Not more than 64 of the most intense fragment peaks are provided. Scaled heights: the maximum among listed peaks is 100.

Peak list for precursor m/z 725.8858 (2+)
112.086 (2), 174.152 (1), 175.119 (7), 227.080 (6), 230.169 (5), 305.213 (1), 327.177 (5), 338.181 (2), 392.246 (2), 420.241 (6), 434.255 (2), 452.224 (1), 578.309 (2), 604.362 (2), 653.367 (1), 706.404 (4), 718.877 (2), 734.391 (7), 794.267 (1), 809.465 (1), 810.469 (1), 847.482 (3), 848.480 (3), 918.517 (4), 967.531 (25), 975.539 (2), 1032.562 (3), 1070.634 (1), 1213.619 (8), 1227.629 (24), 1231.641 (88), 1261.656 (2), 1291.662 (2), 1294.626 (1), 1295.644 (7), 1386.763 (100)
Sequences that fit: {"(+304.21)-DGTGVIAGGPM(+15.99)R": 0.90}
Monoisotopic mass: 1449.7571 Da
Mass error: -0.0 ppm
Share of listed intensity explained: 21%
Backbone bonds with an ion: 8 of 11
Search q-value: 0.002
Residues the ladder does not order: G2-T3, G4-V5, P10-M11
Peak identities:
immonium R-17	112.086
y1	175.119
cleaved tag	305.213
a1	392.246
b1	420.241
b3	578.309
y7-64	653.367
a5	706.404
b5	734.391
y9-64	809.465
b6	847.482
b7	918.517
y11-64	967.531
b8	975.539
b9	1032.562

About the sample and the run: Proteolytic enzyme: trypsin. For these measurements the instrument was Orbitrap Exploris 480. The peak lists were processed by MaxQuant, which moves fragments of known charge to their 1+ m/z.